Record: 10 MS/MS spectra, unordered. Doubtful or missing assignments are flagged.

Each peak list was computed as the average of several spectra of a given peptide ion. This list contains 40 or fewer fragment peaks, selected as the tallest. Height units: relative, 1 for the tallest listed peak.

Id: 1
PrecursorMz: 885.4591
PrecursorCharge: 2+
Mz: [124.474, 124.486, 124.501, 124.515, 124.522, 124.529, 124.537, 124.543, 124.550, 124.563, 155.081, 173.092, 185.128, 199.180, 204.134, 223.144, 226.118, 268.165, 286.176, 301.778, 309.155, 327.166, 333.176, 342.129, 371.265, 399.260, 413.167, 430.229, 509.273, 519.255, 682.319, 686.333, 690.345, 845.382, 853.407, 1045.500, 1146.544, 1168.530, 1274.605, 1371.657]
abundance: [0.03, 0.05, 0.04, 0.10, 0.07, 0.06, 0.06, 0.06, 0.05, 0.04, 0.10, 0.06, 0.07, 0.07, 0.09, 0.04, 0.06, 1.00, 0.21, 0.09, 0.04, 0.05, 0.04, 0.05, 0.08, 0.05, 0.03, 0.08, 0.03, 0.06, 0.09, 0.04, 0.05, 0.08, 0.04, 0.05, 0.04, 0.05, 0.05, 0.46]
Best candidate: ATLIPGATSLYYWEGK, 99%
Chemical formula: C84H124N18O24
Peak annotations: 155.08 [b2-H2O] | 173.09 [b2] | 204.13 [y2] | 226.12 [internal-PGA] | 268.17 [b3-H2O] | 286.18 [b3] | 327.17 [internal-PGAT] | 333.18 [y3] | 371.27 [a4] | 399.26 [b4] | 519.26 [y4] | 682.32 [y5] | 686.33 [y12 2+] | 845.38 [y6] | 1045.50 [y8] | 1146.54 [y9] | 1274.61 [y11] | 1371.66 [y12]

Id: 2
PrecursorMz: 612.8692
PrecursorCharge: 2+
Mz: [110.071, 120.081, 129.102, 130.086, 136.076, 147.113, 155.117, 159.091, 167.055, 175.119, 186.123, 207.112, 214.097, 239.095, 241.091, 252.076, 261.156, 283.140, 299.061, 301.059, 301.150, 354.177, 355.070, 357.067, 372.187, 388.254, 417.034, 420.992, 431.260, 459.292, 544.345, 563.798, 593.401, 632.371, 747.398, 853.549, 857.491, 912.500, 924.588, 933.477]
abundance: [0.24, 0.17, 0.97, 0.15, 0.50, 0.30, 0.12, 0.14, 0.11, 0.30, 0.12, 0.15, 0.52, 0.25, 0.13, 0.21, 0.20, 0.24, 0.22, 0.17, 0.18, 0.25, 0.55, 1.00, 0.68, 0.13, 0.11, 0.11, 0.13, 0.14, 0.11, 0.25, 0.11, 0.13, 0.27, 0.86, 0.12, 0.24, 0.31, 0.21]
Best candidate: DGKAPVILAVNK, 99%
Chemical formula: C55H97N15O16
Peak annotations: 129.10 [y1-H2O] | 130.09 [y1-NH3] | 147.11 [y1] | 261.16 [y2] | 283.14 [b3-H2O] | 301.15 [b3] | 354.18 [b4-H2O] | 372.19 [b4] | 431.26 [y4] | 544.35 [y5] | 593.40 [internal-PVILAV] | 853.55 [y8] | 924.59 [y9]

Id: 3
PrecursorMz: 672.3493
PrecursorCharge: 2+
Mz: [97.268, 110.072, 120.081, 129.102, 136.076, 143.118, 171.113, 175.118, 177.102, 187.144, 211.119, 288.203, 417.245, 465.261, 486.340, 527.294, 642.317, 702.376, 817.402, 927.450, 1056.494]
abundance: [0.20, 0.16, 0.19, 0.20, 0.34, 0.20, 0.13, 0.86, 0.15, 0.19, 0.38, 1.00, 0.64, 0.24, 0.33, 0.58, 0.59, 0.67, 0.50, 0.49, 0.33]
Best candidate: ARLADDGLDELR, 90%
Chemical formula: C55H94N18O21
Peak annotations: 143.12 [internal-GL-CO] | 171.11 [internal-GL] | 175.12 [y1] | 211.12 [b2-NH3] | 288.20 [y2] | 417.25 [y3] | 527.29 [b5] | 642.32 [b6] | 702.38 [y6] | 817.40 [y7] | 927.45 [b9] | 1056.49 [b10]

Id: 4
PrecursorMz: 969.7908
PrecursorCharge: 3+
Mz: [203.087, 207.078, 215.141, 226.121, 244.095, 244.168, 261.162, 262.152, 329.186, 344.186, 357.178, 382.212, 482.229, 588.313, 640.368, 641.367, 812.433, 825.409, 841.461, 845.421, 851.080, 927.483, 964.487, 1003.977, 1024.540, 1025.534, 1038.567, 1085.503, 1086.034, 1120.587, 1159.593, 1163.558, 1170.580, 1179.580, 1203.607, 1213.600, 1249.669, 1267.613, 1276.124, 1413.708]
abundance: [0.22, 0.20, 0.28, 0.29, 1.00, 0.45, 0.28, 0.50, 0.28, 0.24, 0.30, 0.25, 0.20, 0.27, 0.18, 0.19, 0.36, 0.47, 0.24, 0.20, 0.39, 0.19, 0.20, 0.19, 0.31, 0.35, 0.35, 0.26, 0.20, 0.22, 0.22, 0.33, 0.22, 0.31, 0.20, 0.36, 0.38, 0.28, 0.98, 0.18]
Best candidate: DAGIPQGVYGWLN(+0.98)ADNDGVSQMIKDSR, 50%; DAGIPQGVYGWLNADN(+0.98)DGVSQMIKDSR, 35%
The site of the modification is ambiguous.
Peak annotations for the first candidate: 244.10 [b3] | 262.15 [y2] | 329.19 [a4] | 357.18 [b4] | 382.21 [internal-PQGV] | 964.49 [y8] | 1003.98 [y18 2+] | 1085.50 [y19 2+] | 1120.59 [y10] | 1163.56 [y21 2+] | 1267.61 [y23-NH3 2+] | 1276.12 [y23 2+]

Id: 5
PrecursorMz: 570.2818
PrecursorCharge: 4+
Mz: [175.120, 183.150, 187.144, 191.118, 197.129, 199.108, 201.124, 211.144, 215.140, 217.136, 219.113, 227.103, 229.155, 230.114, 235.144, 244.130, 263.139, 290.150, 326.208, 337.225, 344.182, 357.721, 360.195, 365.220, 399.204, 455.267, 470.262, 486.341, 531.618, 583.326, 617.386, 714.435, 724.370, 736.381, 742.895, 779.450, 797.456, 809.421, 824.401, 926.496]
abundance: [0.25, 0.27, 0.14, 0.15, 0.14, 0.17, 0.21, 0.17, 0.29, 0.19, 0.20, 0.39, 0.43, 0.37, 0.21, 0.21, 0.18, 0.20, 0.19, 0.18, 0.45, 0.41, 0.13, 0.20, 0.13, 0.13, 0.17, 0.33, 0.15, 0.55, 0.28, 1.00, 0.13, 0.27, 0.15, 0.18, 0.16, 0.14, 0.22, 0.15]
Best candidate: ASTTMDVQSAADDTGLPMLVVR, 60%
Peak annotations: 175.12 [y1] | 230.11 [internal-SAA] | 357.72 [y6 2+] | 399.20 [internal-GLPM] | 455.27 [internal-LPML] | 486.34 [y4] | 617.39 [y5] | 714.44 [y6]

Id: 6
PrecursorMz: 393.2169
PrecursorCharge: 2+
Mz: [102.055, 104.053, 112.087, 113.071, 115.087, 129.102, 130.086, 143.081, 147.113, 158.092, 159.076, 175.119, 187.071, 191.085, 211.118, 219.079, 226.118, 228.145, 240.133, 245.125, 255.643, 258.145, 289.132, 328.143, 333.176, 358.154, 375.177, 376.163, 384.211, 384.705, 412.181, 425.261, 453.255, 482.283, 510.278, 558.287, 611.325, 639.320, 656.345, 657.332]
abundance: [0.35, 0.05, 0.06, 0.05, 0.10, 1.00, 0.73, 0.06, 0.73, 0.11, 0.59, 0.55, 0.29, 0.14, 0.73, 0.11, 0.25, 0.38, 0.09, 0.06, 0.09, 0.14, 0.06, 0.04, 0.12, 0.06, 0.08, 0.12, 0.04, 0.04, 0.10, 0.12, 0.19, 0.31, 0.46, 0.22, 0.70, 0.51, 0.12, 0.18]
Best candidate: ARPQGEK, 95%
Chemical formula: C32H56N12O11
Peak annotations: 102.06 [immonium E] | 112.09 [immonium R-NH3] | 129.10 [y1-H2O] | 130.09 [y1-NH3] | 147.11 [y1] | 159.08 [internal-GE-CO] | 187.07 [internal-GE] | 211.12 [b2-NH3] | 226.12 [internal-PQ] | 228.15 [b2] | 255.64 [b5 2+] | 258.15 [y2-H2O] | 333.18 [y3] | 384.21 [precursor-H2O 2+] | 384.71 [precursor-NH3 2+] | 412.18 [internal-PQGE] | 425.26 [a4] | 453.26 [b4] | 482.28 [a5] | 510.28 [b5] | 558.29 [y5] | 611.33 [a6] | 639.32 [b6]

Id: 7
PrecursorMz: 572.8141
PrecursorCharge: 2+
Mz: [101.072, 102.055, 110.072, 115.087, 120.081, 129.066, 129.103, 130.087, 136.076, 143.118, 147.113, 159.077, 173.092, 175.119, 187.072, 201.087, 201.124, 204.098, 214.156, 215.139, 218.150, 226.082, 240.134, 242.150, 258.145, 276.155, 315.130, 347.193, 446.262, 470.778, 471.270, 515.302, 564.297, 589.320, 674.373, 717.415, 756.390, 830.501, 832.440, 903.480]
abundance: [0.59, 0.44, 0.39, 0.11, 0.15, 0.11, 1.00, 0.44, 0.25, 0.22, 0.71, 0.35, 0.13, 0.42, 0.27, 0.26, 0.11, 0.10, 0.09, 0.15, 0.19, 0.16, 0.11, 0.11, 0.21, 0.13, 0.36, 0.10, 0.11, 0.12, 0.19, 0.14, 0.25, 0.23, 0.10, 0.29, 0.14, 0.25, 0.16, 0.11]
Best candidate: DAQLKAEIEK, 99%
Chemical formula: C49H85N13O18
Peak annotations: 101.07 [immonium Q] | 102.06 [immonium E] | 129.10 [y1-H2O] | 130.09 [y1-NH3] | 147.11 [y1] | 159.08 [a2] | 173.09 [internal-AE-CO] | 187.07 [b2] | 201.09 [internal-AE] | 214.16 [internal-QL-CO] | 242.15 [internal-QL] | 258.15 [y2-H2O] | 276.16 [y2] | 315.13 [b3] | 470.78 [y8-H2O 2+] | 471.27 [y8-NH3 2+] | 515.30 [y9 2+] | 564.30 [precursor-NH3 2+] | 589.32 [y5] | 717.42 [y6] | 756.39 [b7] | 830.50 [y7]

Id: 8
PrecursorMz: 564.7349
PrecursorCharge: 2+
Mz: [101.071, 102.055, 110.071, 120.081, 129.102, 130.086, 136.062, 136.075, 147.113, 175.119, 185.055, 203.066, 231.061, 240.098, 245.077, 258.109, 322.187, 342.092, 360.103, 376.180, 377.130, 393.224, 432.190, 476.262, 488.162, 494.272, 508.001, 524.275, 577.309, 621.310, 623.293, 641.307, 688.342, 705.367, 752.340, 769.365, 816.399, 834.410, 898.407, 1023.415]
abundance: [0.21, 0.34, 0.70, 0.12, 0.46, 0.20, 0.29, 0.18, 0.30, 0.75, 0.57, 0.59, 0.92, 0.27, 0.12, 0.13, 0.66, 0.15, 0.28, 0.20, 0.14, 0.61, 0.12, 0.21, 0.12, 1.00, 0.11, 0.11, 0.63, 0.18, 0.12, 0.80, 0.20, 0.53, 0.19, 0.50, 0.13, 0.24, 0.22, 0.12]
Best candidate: DDEQM(+15.99)TAFR, 99%
Chemical formula: C45H69N13O19S
Peak annotations: 101.07 [immonium Q] | 102.06 [immonium E] | 120.08 [immonium F] | 175.12 [y1] | 203.07 [a2] | 231.06 [b2] | 240.10 [internal-EQ-H2O] | 245.08 [internal-DE] | 258.11 [internal-EQ] | 322.19 [y2] | 342.09 [b3-H2O] | 360.10 [b3] | 376.18 [y6-H2O 2+] | 393.22 [y3] | 476.26 [y4-H2O] | 488.16 [b4] | 494.27 [y4] | 577.31 [y5-CH4SO] | 623.29 [y5-H2O] | 641.31 [y5] | 705.37 [y6-CH4SO] | 752.34 [y6-NH3] | 769.37 [y6] | 834.41 [y7-CH4SO] | 898.41 [y7]

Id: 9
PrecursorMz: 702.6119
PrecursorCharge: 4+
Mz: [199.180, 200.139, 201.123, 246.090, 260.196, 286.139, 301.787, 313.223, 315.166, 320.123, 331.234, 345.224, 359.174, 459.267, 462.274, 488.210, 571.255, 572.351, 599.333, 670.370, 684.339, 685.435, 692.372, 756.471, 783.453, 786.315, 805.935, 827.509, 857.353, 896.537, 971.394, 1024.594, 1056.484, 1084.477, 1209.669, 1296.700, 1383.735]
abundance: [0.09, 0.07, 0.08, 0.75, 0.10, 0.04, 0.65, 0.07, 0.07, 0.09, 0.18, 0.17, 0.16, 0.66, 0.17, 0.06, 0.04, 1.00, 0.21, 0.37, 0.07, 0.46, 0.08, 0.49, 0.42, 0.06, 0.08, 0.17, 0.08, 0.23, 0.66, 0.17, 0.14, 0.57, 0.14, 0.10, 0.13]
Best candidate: DGFQSNHAGGILGGISSGQQIIAHMALK, 99%
Chemical formula: C121H195N37O38S
Peak annotations: 201.12 [internal-IS] | 260.20 [y2] | 313.22 [y3-H2O] | 315.17 [internal-GGIS] | 320.12 [b3] | 331.23 [y3] | 462.27 [y4] | 599.33 [y5] | 670.37 [y6] | 692.37 [y13 2+] | 783.45 [y7] | 786.32 [b7] | 805.94 [y16 2+] | 857.35 [b8] | 896.54 [y8] | 971.39 [b10] | 1024.59 [y9] | 1056.48 [a11] | 1084.48 [b11] | 1209.67 [y11] | 1296.70 [y12] | 1383.74 [y13]

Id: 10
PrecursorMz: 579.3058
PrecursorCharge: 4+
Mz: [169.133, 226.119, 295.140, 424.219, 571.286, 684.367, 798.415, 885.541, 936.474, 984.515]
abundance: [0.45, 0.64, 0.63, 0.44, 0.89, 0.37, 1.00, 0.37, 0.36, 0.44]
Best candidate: AVPVC(+57.02)GHLGLTPQSVNIFGGYK, 60%
Peak annotations: 226.12 [internal-PQ] | 424.22 [y4] | 571.29 [y5] | 684.37 [y6] | 798.42 [y7] | 984.52 [y9]

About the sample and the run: The sample comes from Escherichia coli. Acquired with HCD fragmentation.